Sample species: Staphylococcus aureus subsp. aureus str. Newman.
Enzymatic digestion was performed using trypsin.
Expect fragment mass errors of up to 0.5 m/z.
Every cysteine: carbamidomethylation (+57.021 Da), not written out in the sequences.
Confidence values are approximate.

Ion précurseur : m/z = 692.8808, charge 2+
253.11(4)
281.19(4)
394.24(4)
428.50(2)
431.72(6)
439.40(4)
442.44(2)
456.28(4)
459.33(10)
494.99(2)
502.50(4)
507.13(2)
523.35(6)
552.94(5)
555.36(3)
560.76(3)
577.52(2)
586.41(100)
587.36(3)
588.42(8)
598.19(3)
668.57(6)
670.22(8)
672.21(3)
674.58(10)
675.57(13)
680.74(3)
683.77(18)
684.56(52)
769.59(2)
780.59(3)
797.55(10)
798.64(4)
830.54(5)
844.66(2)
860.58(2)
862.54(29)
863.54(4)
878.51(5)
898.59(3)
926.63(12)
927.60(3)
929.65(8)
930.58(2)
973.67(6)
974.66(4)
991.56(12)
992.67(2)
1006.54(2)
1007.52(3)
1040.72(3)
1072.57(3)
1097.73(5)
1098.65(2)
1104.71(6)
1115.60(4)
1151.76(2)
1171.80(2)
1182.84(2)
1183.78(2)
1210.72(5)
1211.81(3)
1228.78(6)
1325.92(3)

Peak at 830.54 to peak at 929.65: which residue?
The interval measures 99.11 and matches valine (V), residue mass 99.07.

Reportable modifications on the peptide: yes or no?
No, none to report.

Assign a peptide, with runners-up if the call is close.
RLGEVIEENGLR (prob. 99%)

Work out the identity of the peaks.
y4 = 459.33 | y5 = 588.42 | y7 = 830.54 | y8 = 929.65 | y10 = 1115.60 | y11 = 1228.78 | b4 = 456.28 | b5 = 555.36 | b6 = 668.57 | b7 = 797.55 | b8 = 926.63 | b4-NH3 = 439.40 | b7-NH3 = 780.59 | a4 = 428.50 | a7 = 769.59 | a8 = 898.59 | a11 = 1182.84 | prec-H2O²⁺ = 683.77 | b7 iso1 = 798.64 | b8 iso1 = 927.60 | y8 iso1 = 930.58

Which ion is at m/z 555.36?
You are looking at b5 at m/z 555.36, which corresponds to the first 5 residues (RLGEV), charge 1+.

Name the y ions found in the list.
y4, y5, y7, y8, y10 and y11.

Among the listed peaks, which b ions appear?
b4, b5, b6, b7 and b8.